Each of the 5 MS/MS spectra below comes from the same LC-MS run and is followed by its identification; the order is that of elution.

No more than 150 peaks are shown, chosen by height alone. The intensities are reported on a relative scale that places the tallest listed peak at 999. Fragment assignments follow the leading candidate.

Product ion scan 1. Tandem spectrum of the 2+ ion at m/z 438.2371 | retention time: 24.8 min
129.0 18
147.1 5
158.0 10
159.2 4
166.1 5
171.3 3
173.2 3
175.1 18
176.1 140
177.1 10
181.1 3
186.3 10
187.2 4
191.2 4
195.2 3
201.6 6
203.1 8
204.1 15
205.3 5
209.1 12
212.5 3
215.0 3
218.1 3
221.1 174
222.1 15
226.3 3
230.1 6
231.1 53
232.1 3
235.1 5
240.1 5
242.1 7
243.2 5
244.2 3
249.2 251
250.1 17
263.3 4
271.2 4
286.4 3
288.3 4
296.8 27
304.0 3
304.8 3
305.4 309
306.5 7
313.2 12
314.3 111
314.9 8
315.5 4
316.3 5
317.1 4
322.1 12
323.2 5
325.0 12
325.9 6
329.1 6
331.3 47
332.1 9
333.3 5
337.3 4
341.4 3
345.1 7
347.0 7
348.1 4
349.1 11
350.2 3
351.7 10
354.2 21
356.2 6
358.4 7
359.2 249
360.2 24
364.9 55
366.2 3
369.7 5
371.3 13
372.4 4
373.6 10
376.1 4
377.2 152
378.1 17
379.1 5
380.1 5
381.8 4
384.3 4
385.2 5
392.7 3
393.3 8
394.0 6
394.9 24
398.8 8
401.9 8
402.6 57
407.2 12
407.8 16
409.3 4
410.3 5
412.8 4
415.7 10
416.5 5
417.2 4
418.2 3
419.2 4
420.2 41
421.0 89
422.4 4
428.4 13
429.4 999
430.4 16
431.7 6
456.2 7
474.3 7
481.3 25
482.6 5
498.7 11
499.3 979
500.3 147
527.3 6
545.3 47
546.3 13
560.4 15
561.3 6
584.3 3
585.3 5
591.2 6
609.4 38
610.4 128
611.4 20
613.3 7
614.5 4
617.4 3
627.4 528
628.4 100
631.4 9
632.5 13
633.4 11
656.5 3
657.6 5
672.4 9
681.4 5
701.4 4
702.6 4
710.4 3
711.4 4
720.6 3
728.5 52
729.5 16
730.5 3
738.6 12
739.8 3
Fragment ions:
305.4 y3
499.3 y5
627.4 y6
314.3 y6++
728.5 y7
364.9 y7++
249.2 b2
377.2 b3
481.3 y5-H2O
609.4 y6-H2O
610.4 y6-NH3
231.1 b2-H2O
359.2 b3-H2O
221.1 a2
429.4 parent-H2O++
378.1 b3 isotope
500.3 y5 isotope
611.4 y6-NH3 isotope
628.4 y6 isotope
First choice: FTQPPTGK
ID confidence: 99%
Could also be: none found
Molecular formula: C40H62N10O12
Theoretical neutral mass: 874.4549 Da
Intensity explained: 77%
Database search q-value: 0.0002

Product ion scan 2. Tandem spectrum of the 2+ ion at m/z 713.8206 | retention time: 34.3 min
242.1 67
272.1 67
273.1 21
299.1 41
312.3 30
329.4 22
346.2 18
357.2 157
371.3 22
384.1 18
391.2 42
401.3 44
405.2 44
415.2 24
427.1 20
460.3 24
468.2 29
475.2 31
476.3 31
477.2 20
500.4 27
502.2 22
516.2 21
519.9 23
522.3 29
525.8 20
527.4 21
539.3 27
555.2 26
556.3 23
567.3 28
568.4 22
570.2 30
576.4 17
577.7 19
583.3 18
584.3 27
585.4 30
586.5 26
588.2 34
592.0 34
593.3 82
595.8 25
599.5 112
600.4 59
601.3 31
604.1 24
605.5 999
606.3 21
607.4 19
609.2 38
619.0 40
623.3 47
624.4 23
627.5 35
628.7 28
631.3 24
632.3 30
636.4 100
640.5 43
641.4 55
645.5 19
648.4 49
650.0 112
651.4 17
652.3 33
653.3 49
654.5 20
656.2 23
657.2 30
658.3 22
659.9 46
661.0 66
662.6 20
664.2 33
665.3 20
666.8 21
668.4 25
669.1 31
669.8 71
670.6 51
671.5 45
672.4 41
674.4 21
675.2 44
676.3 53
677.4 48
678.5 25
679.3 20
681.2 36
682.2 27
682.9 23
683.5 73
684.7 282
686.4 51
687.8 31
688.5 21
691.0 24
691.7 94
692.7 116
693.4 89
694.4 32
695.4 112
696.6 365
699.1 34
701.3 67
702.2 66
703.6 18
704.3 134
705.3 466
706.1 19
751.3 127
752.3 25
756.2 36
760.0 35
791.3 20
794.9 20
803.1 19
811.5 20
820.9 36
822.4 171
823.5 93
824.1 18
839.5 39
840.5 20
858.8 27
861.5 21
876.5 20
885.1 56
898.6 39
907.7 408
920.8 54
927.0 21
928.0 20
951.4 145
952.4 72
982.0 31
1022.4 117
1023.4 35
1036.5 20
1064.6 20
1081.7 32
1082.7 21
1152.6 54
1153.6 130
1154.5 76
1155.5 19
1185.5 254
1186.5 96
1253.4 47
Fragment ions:
391.2 y3
522.3 y4
636.4 y5
751.3 y6
822.4 y7
951.4 y8
1022.4 y9
1185.5 y10
593.3 y10++
242.1 b2
405.2 b3
605.5 b5
676.3 b6
791.3 b7
588.2 b5-NH3
705.3 parent-H2O++
606.3 b5 isotope
752.3 y6 isotope
823.5 y7 isotope
952.4 y8 isotope
1023.4 y9 isotope
1186.5 y10 isotope
First choice: LQYAEADNMSER
ID confidence: 99%
Could also be: none found
Molecular formula: C58H91N17O23S
Theoretical neutral mass: 1425.6194 Da
Intensity explained: 35%
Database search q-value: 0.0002

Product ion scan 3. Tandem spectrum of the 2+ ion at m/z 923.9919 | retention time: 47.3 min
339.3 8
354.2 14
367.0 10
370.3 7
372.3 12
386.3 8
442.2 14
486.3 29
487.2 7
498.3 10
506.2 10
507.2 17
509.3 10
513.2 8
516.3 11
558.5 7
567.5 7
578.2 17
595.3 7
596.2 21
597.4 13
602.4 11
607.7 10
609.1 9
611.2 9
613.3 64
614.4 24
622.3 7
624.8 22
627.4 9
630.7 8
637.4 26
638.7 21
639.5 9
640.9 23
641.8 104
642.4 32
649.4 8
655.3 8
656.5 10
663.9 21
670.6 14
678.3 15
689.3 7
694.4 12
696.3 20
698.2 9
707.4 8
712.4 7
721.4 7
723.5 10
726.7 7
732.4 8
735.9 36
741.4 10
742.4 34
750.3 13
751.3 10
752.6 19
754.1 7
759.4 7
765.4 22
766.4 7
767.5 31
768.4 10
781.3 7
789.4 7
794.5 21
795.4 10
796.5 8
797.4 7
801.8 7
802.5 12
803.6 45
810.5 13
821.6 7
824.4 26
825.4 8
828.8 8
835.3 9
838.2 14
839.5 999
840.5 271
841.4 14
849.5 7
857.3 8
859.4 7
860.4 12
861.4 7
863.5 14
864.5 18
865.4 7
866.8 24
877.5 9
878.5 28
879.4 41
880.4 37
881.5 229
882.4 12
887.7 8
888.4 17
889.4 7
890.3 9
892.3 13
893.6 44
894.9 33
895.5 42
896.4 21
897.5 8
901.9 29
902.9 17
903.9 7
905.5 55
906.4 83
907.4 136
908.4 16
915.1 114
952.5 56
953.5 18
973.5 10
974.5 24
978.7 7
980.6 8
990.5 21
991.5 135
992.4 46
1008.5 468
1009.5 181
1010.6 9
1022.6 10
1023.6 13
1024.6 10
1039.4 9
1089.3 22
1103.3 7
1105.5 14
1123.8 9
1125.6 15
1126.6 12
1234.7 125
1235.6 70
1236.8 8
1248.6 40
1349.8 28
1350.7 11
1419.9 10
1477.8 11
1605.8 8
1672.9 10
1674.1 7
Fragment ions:
742.4 y6
839.5 y7
952.5 y8
1234.7 y11
1349.8 y12
803.6 y14++
613.3 b5
824.4 b7
895.5 b8
1008.5 b9
794.5 y14-H2O++
596.2 b5-NH3
878.5 b8-NH3
990.5 b9-H2O
991.5 b9-NH3
915.1 parent-H2O++
614.4 b5 isotope
825.4 b7 isotope
840.5 y7 isotope
896.4 b8 isotope
953.5 y8 isotope
992.4 b9-NH3 isotope
1009.5 b9 isotope
1235.6 y11 isotope
1350.7 y12 isotope
First choice: LQQQDPNALPPEEVLR
ID confidence: 99%
Could also be: none found
Molecular formula: C80H131N23O27
Theoretical neutral mass: 1845.9585 Da
Intensity explained: 57%
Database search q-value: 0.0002

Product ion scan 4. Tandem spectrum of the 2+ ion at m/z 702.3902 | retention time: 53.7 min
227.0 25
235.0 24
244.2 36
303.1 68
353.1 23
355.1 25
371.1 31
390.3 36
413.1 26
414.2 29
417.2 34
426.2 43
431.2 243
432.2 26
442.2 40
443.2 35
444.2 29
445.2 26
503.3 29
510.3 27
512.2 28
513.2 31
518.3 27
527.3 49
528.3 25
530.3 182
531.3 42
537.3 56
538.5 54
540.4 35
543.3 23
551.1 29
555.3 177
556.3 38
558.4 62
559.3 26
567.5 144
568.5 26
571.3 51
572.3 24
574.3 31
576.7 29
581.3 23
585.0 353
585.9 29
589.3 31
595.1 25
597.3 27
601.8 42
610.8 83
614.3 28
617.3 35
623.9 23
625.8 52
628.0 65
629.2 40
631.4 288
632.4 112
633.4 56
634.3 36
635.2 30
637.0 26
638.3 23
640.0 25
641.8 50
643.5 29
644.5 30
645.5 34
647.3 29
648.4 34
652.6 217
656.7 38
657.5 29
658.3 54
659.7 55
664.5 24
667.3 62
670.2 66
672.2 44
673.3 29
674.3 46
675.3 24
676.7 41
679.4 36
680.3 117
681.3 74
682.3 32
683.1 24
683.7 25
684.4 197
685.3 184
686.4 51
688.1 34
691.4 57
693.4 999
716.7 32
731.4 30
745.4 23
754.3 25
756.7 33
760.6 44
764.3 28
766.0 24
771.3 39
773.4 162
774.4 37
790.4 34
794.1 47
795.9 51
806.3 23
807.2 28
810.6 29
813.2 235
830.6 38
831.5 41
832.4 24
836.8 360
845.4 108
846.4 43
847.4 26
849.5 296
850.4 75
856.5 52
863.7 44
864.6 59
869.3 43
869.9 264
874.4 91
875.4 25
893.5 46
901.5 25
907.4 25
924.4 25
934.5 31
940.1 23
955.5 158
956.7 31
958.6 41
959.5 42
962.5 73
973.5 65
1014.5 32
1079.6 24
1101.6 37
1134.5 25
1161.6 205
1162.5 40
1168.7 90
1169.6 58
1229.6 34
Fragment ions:
303.1 y2
431.2 y3
530.3 y4
631.4 y5
849.5 y7
610.8 y10++
442.2 b4
555.3 b5
773.4 b7
874.4 b8
973.5 b9
1101.6 b10
1229.6 b11
614.3 y5-NH3
831.5 y7-H2O
537.3 b5-H2O
856.5 b8-H2O
955.5 b9-H2O
527.3 a5
684.4 b6-H2O or y6-H2O
693.4 parent-H2O++
432.2 y3 isotope
531.3 y4 isotope
556.3 b5 isotope
632.4 y5 isotope
774.4 b7 isotope
850.4 y7 isotope
875.4 b8 isotope
956.7 b9-H2O isotope
First choice: AIEQLFATVQQR
ID confidence: 99%
Could also be: none found
Molecular formula: C62H102N18O19
Theoretical neutral mass: 1402.7569 Da
Intensity explained: 38%
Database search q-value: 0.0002

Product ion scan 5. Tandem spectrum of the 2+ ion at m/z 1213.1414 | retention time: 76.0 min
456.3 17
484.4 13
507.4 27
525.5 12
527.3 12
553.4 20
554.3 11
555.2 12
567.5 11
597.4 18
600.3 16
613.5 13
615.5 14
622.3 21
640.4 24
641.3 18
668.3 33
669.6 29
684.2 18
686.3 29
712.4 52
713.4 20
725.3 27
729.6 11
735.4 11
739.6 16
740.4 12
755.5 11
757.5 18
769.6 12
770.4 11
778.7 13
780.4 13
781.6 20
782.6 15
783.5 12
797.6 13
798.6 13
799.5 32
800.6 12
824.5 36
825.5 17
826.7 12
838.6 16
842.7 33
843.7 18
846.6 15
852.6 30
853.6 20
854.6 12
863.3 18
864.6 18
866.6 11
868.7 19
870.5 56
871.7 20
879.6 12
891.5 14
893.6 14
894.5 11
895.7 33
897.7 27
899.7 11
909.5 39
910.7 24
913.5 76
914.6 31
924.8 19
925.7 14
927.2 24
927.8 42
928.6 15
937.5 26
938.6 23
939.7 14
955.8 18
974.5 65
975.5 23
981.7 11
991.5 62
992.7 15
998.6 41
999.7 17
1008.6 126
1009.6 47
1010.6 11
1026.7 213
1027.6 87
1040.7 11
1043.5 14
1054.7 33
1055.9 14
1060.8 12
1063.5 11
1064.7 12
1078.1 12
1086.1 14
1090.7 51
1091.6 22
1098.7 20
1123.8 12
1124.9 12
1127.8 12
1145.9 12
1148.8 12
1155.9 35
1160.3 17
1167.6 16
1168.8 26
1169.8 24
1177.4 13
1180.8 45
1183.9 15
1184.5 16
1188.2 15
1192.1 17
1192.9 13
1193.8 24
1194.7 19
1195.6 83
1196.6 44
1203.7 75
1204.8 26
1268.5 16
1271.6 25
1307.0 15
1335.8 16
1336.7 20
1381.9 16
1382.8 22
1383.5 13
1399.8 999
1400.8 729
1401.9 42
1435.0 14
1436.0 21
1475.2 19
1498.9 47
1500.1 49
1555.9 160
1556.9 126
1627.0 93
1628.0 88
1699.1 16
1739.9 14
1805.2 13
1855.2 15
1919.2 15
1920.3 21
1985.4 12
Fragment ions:
507.4 y5
622.3 y6
991.5 y9
1090.7 y10
1203.7 y11
1399.8 y13
1498.9 y14
1555.9 y15
1627.0 y16
686.3 b7
799.5 b8
1026.7 b11
974.5 y9-NH3
1382.8 y13-NH3
553.4 b6-H2O
852.6 b9-H2O
909.5 b10-H2O
1008.6 b11-H2O
842.7 a9
800.6 b8 isotope
975.5 y9-NH3 isotope
992.7 y9 isotope
1027.6 b11 isotope
1091.6 y10 isotope
1400.8 y13 isotope
1556.9 y15 isotope
1628.0 y16 isotope
First choice: LASAVEDIAGVPVLVQQIDGMDGK
ID confidence: 99%
Could also be: none found
Molecular formula: C105H177N27O36S
Theoretical neutral mass: 2424.2570 Da
Intensity explained: 57%
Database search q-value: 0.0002

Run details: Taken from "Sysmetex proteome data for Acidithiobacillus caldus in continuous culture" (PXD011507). Organism of origin: Acidithiobacillus caldus. Reference proteome of the acidophilic sulfur-oxidising bacterium Acidithiobacillus caldus grown axenically in continuous culture, part of a biomining project studying planktonic and biofilm cells of single and mixed acidophile cultures on chalcopyrite. The protease here was trypsin. The measurements used LTQ Orbitrap Elite as the mass spectrometer and CID for fragmentation. Fragment masses are of low resolution, good to about 0.5 m/z.